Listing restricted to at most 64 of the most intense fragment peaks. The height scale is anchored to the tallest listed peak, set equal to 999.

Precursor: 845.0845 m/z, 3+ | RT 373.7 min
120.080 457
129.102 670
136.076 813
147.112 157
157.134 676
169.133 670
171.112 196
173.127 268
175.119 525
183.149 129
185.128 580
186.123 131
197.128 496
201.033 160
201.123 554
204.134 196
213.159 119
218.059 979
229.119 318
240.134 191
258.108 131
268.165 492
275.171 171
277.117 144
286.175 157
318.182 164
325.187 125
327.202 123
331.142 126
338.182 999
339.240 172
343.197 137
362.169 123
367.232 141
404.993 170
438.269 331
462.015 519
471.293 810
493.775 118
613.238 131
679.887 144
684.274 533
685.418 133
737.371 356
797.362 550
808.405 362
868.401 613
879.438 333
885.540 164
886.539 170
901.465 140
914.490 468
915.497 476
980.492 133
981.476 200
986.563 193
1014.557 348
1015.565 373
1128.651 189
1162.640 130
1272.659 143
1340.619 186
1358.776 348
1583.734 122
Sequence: LATVAAINGHATAAGC[Carbamidomethyl]SVALAC[Carbamidomethyl]DYR
Match probability: 90%
Alternative assignments: nothing close
Modified residues: carbamidomethylation on C16 and carbamidomethylation on C22 | Molecular formula: C106H173N33O35S2 | Calculated mass: 2532.2213 Da | Error: +4.1 ppm | Explained intensity: 33% | Cleavages seen: 8 of 24 | Protein match: Enoyl-CoA delta isomerase 1, mitochondrial (TRIADDRAFT_60851, B3S9B9) | Protein positions: 99-123 | Precursor neutral mass: 2532.232 Da
Fragment ions:
175.119: y(1)
338.182: y(2)
613.238: y(4)
684.274: y(5)
797.362: y(6)
868.401: y(7)
185.128: b(2)
286.175: b(3)
268.165: b(3)-18
367.232: b(4)-18
438.269: b(5)-18
157.134: a(2)
343.197: internal-ATVA
136.076: Imm-Y
Another precursor seems to contribute: GC[Carbamidomethyl]LPVFESITLPVAGK (2+, m/z 844.46): y(1) 147.112, y(2) 204.134, b(2) 218.059, y(3) 275.171, b(3) 331.142, y(5) 471.293, y(9) 885.540

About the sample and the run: The sample analysed here came from Trichoplax sp. H2. The digest was prepared with trypsin. The measurements used Q Exactive as the mass spectrometer and HCD for fragmentation.